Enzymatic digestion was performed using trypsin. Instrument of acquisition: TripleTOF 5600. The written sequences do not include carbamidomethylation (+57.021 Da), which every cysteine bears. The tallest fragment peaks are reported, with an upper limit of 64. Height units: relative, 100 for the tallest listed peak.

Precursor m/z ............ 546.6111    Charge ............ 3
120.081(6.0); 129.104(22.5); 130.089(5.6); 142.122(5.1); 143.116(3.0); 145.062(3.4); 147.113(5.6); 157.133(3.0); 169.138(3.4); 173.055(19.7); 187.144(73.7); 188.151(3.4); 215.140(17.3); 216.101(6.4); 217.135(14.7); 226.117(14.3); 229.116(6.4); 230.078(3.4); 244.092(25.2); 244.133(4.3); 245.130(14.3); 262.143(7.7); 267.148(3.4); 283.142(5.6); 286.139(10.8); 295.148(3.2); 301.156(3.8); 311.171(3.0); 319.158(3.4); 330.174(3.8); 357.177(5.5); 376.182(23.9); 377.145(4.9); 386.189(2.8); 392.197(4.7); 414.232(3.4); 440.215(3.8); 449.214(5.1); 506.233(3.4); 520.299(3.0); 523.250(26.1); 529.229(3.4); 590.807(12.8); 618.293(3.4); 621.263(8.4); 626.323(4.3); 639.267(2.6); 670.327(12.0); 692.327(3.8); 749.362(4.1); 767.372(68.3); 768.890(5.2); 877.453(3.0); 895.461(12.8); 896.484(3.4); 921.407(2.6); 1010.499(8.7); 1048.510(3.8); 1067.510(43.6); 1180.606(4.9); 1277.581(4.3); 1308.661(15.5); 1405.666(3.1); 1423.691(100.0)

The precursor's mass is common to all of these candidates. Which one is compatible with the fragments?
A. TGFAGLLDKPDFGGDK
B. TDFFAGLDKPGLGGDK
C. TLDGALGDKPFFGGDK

Best fit: C

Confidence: confident
Fragment ions: 147.11 y(1), 262.14 y(2), 319.16 y(3), 376.18 y(4), 523.25 y(5), 670.33 y(6), 767.37 y(7), 895.46 y(8), 1010.50 y(9), 1067.51 y(10), 1180.61 y(11), 590.81 y(11)²⁺, 626.32 y(12)²⁺, 1308.66 y(13), 1423.69 y(14), 768.89 y(15)²⁺, 215.14 b(2), 129.10 y(1)-H2O, 130.09 y(1)-NH3, 244.13 y(2)-H2O, 301.16 y(3)-H2O, 506.23 y(5)-NH3, 749.36 y(7)-H2O, 877.45 y(8)-H2O, 1405.67 y(14)-H2O, 440.22 b(5)-H2O, 187.14 a(2), 145.06 DG-CO internal, 173.06 DG internal, 217.14 PF-CO internal, 230.08 GGD internal, 244.09 DGA internal, 245.13 PF internal, 286.14 LDG internal, 357.18 LDGA internal, 377.15 FGGD internal, 392.20 PFF internal, 120.08 immonium F